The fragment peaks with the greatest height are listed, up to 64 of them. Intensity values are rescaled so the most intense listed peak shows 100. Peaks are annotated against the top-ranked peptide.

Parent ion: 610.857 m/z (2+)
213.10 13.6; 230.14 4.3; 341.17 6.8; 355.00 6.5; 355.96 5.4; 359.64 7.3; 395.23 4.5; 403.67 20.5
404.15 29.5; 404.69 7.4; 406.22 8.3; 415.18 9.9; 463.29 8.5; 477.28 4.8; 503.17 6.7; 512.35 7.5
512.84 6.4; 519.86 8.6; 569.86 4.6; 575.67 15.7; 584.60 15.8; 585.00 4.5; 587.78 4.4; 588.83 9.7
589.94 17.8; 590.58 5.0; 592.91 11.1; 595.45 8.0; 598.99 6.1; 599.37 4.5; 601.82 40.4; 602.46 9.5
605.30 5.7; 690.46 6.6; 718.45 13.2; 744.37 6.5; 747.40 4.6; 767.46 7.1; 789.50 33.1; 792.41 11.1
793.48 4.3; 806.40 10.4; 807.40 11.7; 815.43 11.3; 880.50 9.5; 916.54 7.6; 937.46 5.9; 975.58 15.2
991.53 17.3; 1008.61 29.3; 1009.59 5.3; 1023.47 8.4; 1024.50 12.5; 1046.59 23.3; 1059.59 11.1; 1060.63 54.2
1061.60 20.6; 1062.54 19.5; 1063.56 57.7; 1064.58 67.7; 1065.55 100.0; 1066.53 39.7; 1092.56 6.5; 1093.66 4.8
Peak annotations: b1 = 406.22 | y3-17 = 415.18 | b2 = 477.28 | y4 = 503.17 | y5-17 = 599.37 | p-18^2 = 601.82 | b3 = 605.30 | a4 = 690.46 | b4 = 718.45 | y6 = 744.37 | b5 = 789.50 | y7 = 815.43 | b6 = 975.58 | b7 = 1046.59
Best match: (tmtpro)-TAQIAWAR (99%)
Mods: a TMTpro tag on the N-terminus
Elemental formula: C49[13C]7H90N14[15N]2O14
Calculated mass: 1219.6998 Da
Share of listed intensity explained: 20%
Cleavages seen: 7 of 7
Protein match: succinate-semialdehyde dehydrogenase (NADP(+)) (KY5_4868, A0A291QED9)
Position in protein: 79-86
Stretches of unproven order: none

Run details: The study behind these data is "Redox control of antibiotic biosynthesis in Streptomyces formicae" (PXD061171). Biological source: Streptomyces formicae. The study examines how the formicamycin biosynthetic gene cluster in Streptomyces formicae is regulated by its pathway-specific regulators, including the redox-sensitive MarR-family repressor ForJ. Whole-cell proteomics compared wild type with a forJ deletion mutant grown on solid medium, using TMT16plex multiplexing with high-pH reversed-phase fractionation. Experimental condition: material: whole-cell biomass; medium: SFM agar; time: 5 days growth. Digestion: trypsin. Spectra were recorded on Orbitrap Eclipse using CID fragmentation. Fragments were measured at unit resolution, so match them within 0.5 m/z.